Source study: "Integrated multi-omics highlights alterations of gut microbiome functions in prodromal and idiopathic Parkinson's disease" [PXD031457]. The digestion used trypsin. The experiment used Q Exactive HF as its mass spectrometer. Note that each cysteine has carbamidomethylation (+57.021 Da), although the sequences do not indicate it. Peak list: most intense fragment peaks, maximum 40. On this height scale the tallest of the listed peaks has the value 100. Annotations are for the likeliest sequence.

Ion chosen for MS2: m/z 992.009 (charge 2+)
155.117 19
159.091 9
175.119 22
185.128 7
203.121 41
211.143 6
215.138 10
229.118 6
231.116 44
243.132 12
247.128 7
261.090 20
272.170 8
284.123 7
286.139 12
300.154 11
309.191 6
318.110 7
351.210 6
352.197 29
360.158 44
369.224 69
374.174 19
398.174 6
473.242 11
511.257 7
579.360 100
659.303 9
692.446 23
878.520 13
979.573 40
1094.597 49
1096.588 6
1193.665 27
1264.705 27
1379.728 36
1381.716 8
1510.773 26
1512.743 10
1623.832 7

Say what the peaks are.
y1+: 175.119
y2+: 272.170
y3+: 369.224
y5+: 579.360
y6+: 692.446
y7+: 878.520
y8+: 979.573
y9+: 1094.597
y10+: 1193.665
y11+: 1264.705
y12+: 1379.728
y13+: 1510.773
b2+: 231.116
b3+: 360.158
b4+: 473.242
y3-H2O+: 351.210
y3-NH3+: 352.197
a2+: 203.121
internal IP: 211.143
internal EL-CO: 215.138
internal EL: 243.132
internal ME: 261.090
internal DAV: 286.139
internal MDA: 318.110
internal MEL: 374.174
immonium W: 159.091

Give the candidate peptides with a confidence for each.
VMELMDAVDTWIPLPPR
Probability: 99%
Other candidates: none

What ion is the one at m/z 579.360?
m/z 579.360: y5+, the last 5 residues (PLPPR), charge 1+.

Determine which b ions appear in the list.
b2, b3 and b4.